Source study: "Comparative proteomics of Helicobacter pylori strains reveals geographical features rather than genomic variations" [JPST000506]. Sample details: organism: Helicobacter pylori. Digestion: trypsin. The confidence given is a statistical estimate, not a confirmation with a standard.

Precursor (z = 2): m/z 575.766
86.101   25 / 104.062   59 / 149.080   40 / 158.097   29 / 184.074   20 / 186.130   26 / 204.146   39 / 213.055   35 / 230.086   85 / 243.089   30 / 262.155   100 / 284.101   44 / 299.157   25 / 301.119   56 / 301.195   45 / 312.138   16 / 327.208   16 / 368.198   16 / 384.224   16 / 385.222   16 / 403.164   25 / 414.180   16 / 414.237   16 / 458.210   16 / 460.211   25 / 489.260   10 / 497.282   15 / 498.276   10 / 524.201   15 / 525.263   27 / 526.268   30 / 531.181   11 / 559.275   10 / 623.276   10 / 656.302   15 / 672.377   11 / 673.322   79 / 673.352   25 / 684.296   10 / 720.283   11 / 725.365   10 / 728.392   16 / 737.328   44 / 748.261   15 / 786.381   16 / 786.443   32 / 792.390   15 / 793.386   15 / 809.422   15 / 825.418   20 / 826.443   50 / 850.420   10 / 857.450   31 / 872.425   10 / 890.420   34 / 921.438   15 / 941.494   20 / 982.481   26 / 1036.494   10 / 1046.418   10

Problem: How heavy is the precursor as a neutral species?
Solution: 1149.517 Da; that is (m/z − 1.00728) times 2.

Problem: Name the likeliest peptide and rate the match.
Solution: NDAINVM(+15.99)DSR 0.99

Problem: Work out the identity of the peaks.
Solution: y2 262.155, y5 623.276, y6 737.328, y7 850.420, y8 921.438, y9 1036.494, b3 301.119, y8-CH4SO 857.450, b2-NH3 213.055

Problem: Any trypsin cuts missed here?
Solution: Count: 0.

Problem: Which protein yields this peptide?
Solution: Membrane protein (AA977_01230, A0A1A9HD19, Helicobacter pylori), residues 129 to 138; it is shared, with other genes numbering 15.

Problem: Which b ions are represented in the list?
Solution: b3.

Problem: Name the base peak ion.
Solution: The signal at m/z 262.155 corresponds to y2, namely the last 2 residues (SR), charge 1+.